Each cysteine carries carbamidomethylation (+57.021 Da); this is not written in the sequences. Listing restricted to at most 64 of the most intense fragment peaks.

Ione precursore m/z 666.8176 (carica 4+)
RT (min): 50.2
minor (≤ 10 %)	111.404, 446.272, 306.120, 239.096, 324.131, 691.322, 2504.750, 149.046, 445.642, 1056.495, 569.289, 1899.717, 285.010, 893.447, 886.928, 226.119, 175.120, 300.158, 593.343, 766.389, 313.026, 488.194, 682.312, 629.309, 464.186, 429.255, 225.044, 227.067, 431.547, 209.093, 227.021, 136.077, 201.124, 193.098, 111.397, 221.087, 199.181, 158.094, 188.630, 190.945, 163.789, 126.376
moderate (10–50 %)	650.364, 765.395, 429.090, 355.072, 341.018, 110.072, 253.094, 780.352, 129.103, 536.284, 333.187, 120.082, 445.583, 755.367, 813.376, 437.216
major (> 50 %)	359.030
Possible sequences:
#1 HDALVEDIFDKEDEDKDGFISAR	0.99
Elemental formula: C115H174N30O43; Calculated monoisotopic mass: 2663.2351 Da; Source protein: Peptidyl-prolyl cis-trans isomerase FKBP14 (FKBP14, Q9NWM8); Precursor neutral mass: 2663.241 Da; Stretches of unproven order: H1-D2, E6-D7, F9-D10, E12-D13, E14-K16, S21-A22
Peak assignments:
  110.072 H immonium
  120.082 F immonium
  158.094 y1-NH3
  175.120 y1
  201.124 int IS
  253.094 b2
  300.158 int DAL
  306.120 b3-H2O
  324.131 b3
  333.187 y3
  437.216 b4
  446.272 y4
  536.284 b5
  569.289 y10++
  593.343 y5
  650.364 y6
  682.312 y12-H2O++
  691.322 y12++
  755.367 y13++
  765.395 y7
  780.352 b7
  893.447 b8

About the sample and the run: Sampled organism(s): Homo sapiens. Dissociation method: HCD.